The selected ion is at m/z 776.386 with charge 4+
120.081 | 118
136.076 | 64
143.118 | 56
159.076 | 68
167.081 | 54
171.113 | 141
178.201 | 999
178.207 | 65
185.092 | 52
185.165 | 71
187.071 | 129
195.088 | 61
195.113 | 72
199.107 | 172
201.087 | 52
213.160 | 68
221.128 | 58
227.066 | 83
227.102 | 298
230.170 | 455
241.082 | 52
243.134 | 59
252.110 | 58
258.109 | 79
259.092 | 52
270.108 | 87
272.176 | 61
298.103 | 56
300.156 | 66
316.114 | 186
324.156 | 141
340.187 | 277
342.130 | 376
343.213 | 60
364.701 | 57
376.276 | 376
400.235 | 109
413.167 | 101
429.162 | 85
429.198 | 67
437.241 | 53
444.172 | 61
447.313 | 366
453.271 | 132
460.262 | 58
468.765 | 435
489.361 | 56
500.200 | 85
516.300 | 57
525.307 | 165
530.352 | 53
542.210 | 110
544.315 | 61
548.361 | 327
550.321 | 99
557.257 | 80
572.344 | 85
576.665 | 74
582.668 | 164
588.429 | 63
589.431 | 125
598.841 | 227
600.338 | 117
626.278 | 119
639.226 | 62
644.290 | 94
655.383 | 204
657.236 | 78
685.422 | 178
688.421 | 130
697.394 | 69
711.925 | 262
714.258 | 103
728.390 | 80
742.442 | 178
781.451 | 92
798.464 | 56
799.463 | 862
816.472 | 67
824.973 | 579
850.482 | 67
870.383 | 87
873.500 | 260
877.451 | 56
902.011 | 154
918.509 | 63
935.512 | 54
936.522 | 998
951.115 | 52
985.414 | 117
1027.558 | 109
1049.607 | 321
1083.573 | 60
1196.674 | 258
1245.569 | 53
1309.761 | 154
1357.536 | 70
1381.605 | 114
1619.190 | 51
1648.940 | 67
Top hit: IGEEQSPEDAEDGPPELLFIHGGHTAK(tmt)
ID confidence: high
Modified residues: a TMT 6/10/11-plex tag on K27; Monoisotopic mass: 3101.5145 Da; Share of listed intensity explained: 78%; Cleavages seen: 21 of 26; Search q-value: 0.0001; Measured neutral mass: 3101.515 Da; Order not shown by the fragments: I1-G2, P7-E8, A10-D12, P15-E16
Marked peaks: 120.081 (immonium F), 143.118 (a2), 159.076 (GE-CO internal), 167.081 (SP-H2O internal), 171.113 (b2), 185.092 (SP internal), 187.071 (GE internal), 195.088 (HG internal), 195.113 (PP internal), 199.107 (PE-CO internal), 201.087 (AE internal), 227.102 (PE internal), 230.170 (intact tag), 241.082 (EE-H2O internal), 243.134 (EL internal), 252.110 (HGG internal), 258.109 (EQ internal), 259.092 (EE internal), 270.108 (DGP internal), 298.103 (GEE-H2O internal), 300.156 (b3), 316.114 (GEE internal), 324.156 (PPE internal), 340.187 (PEL internal), 342.130 (PED internal), 343.213 (y4(2+)), 376.276 (y1), 400.235 (y6(2+)), 413.167 (PEDA internal), 429.162 (SPED internal), 429.198 (b4), 437.241 (PPEL internal), 444.172 (GEEQ internal), 447.313 (y2), 453.271 (PELL internal), 468.765 (y7(2+)), 516.300 (y8-H2O(2+)), 525.307 (y8(2+)), 530.352 (y3-H2O), 542.210 (PEDAE internal), 548.361 (y3), 550.321 (y13(3+)), 557.257 (b5), 582.668 (y14(3+)), 598.841 (y9(2+)), 600.338 (PELLF internal), 626.278 (b6-H2O), 644.290 (b6), 655.383 (y10(2+)), 657.236 (PEDAED internal), 685.422 (y4), 697.394 (PPELLF internal), 711.925 (y11(2+)), 742.442 (y5), 781.451 (y6-H2O), 799.463 (y6), 824.973 (y13(2+)), 870.383 (b8), 873.500 (y14(2+)), 902.011 (y15(2+)), 918.509 (y7-H2O), 936.522 (y7), 985.414 (b9), 1049.607 (y8), 1196.674 (y9), 1309.761 (y10), 1357.536 (b13), 1648.940 (y13)

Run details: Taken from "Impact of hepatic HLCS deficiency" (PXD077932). The specimen is from Mus musculus. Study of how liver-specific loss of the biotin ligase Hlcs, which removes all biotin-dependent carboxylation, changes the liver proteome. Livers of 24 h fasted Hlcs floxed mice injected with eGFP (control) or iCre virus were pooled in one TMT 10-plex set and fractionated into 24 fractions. Sample details: run type: fraction series; material: liver; genotype: Hlcs floxed; time: 24 h fasted; tmt mix: eGFP-injected control and iCre-injected Hlcs liver knockout; fraction: 19. The peptides come from proteins digested with trypsin. Fragmentation: HCD; instrument: Orbitrap Fusion Lumos.